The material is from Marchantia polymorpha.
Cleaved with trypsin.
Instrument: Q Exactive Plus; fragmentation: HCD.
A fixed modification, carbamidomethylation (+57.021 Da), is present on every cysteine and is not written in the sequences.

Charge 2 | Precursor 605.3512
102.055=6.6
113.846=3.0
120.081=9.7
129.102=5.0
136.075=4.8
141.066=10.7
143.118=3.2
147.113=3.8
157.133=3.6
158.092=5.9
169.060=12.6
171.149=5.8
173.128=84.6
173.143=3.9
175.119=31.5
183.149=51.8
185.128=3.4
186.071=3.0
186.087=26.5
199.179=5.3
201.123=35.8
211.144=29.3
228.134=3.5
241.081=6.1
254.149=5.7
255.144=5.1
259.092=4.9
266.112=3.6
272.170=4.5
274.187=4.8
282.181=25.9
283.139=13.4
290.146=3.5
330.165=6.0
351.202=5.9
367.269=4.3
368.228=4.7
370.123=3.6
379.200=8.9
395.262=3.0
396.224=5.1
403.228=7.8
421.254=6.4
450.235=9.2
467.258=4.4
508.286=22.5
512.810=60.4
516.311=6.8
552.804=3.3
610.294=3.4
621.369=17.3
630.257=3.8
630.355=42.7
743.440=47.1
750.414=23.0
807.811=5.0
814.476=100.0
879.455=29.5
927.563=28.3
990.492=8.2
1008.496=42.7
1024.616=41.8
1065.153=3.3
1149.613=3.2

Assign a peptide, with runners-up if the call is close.
ANPLAINLIDR 0.99

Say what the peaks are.
157.13: int(LA-CO), 158.09: a2, 169.06: b2-NH3, 175.12: y1, 183.15: int(PL-CO), 185.13: int(LA), 186.09: b2, 211.14: int(PL), 228.13: int(IN), 255.14: a3, 266.11: b3-NH3, 282.18: int(PLA), 283.14: b3, 290.15: y2, 368.23: a4, 379.20: b4-NH3, 395.26: int(PLAI), 396.22: b4, 403.23: y3, 450.24: b5-NH3, 467.26: b5, 512.81: y9++, 516.31: y4, 630.36: y5, 743.44: y6, 814.48: y7, 927.56: y8, 1024.62: y9

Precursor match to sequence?
The calculated m/z comes out at 605.3511, for an error of +0.1 ppm.

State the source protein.
Mitogen-activated protein kinase (AXG93_1433s1200, A0A176WA90), residues 288 to 298.